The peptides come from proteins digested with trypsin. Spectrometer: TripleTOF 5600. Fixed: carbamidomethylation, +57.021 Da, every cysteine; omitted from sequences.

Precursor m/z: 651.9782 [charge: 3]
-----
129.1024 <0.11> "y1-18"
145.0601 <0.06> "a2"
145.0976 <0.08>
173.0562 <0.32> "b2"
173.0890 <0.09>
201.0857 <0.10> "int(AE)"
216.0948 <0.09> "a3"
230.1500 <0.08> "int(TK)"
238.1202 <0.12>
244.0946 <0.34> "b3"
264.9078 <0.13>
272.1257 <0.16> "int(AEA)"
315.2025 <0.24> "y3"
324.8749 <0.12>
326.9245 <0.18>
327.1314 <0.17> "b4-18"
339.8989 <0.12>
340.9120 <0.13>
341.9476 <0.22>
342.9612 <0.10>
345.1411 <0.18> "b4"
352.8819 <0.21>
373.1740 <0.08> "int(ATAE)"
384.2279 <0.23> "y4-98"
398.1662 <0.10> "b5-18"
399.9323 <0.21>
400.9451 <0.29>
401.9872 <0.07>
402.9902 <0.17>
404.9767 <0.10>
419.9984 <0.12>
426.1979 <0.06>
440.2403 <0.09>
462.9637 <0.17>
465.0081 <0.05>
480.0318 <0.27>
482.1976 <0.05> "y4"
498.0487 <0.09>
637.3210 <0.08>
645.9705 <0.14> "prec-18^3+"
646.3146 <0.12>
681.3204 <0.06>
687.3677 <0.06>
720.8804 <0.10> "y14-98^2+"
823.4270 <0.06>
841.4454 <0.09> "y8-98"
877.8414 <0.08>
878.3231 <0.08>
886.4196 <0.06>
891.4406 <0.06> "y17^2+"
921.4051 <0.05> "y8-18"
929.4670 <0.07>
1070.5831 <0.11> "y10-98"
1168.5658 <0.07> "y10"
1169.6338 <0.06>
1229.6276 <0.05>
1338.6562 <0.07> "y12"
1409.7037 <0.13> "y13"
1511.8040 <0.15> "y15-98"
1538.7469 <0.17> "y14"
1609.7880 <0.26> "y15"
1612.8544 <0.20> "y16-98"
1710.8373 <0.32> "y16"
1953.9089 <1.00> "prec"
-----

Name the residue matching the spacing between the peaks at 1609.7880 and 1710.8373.
The difference is 101.0493, which corresponds to threonine (T), residue mass 101.0477.

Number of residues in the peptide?
The peptide is 19 residues long.

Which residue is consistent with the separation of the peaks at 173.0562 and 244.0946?
A gap of 71.0384 fits alanine (A), residue mass 71.0371.

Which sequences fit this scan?
DGATAEAAVTKEEAKS(+79.97)PAK
ID confidence: confident

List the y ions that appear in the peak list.
y3, y4, y10, y12, y13, y14, y15, y16 and y17.

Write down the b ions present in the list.
b2, b3 and b4.